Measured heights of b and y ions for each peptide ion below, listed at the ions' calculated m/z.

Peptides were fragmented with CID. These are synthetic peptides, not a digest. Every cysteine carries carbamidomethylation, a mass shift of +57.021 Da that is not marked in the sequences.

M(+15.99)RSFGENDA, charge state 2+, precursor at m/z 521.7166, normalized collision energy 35
205.082 4 y2
304.144 5 b2
319.125 4 y3
362.658 2 b6^2
391.176 4 b3
419.679 5 b7^2
448.167 3 y4
477.193 100 b8^2
505.189 5 y5
538.244 8 b4
595.266 4 b5
652.257 2 y6
724.308 15 b6
739.289 3 y7
838.351 10 b7

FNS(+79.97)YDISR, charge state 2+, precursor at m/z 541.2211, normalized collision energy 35
175.119 9 y1
262.119 100 b2
375.235 43 y3
429.117 20 b3
467.687 11 y7^2
490.262 62 y4
592.180 7 b4
653.325 53 y5
707.207 18 b5
820.291 55 b6
907.323 1 b7
934.367 12 y7

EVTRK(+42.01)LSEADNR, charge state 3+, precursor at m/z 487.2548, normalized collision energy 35
289.162 5 y2
302.638 2 y5^2
346.154 10 y6^2
385.232 9 b6^2
402.696 1 y7^2
404.189 14 y3
428.748 6 b7^2
475.226 100 y4
528.788 5 b9^2
586.301 3 b10^2
604.269 16 y5
616.323 5 y10^2
691.301 32 y6
769.457 2 b6

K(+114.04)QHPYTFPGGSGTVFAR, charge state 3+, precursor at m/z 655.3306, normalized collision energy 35
371.204 2 b2
393.224 3 y3
426.222 1 y9^2
435.217 2 b6^2
474.749 100 y10^2
492.293 4 y4
508.263 30 b3
548.283 16 y11^2
557.277 8 b8^2
585.788 7 b9^2
593.341 4 y5
598.807 2 y12^2
605.315 2 b4
614.299 8 b10^2
650.362 4 y6
686.326 1 b12^2
728.865 5 y14^2
737.394 9 y7
768.379 3 b5
786.384 5 b14^2
794.416 7 y8
797.394 3 y15^2
851.437 11 y9
859.918 1 b15^2
869.426 5 b6
895.436 1 b16^2
948.490 21 y10
1016.495 34 b7